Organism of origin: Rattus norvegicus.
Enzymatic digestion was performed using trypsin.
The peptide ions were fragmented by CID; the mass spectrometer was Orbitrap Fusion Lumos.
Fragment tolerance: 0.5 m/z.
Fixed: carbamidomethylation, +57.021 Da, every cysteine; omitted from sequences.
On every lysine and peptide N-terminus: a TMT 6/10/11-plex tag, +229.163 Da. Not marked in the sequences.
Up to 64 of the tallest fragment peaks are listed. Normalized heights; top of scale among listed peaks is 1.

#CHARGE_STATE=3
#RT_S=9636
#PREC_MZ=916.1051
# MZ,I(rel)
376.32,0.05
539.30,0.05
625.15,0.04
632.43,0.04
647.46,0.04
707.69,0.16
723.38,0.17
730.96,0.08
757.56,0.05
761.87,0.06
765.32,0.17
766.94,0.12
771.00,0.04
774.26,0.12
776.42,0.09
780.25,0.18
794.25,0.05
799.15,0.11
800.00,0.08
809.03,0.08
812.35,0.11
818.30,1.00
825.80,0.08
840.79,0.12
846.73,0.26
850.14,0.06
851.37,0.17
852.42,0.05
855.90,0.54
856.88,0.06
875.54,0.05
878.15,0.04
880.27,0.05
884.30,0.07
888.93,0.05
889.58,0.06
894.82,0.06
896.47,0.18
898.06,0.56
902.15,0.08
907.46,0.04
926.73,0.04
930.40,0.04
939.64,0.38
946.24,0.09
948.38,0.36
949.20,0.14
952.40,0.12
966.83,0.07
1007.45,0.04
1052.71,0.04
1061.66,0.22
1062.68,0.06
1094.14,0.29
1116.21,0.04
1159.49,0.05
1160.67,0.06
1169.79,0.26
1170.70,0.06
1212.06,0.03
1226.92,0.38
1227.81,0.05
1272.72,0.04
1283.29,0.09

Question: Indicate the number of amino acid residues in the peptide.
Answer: 20 residues long.

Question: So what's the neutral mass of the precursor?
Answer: Neutral mass: 2745.293 Da; formula: (m/z − 1.00728) × 3.

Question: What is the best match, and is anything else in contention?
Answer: VHKDECAFSFDTPESEGGLY
Confidence: 0.99

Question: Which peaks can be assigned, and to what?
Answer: {"625.15": "y6", "851.37": "y8", "952.40": "y9", "723.38": "b8 2+", "766.94": "b9 2+", "840.79": "b10 2+", "898.06": "b11 2+", "948.38": "b12 2+", "1061.66": "b14 2+", "1169.79": "b16 2+", "780.25": "b16 3+", "799.15": "b17 3+", "1226.92": "b18 2+", "818.30": "b18 3+", "1283.29": "b19 2+", "855.90": "b19 3+", "939.64": "b12-H2O 2+", "852.42": "y8 isotope"}

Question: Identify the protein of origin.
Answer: Ubiquitin carboxyl-terminal hydrolase (Usp5, A6ILL7), residues 25 to 44.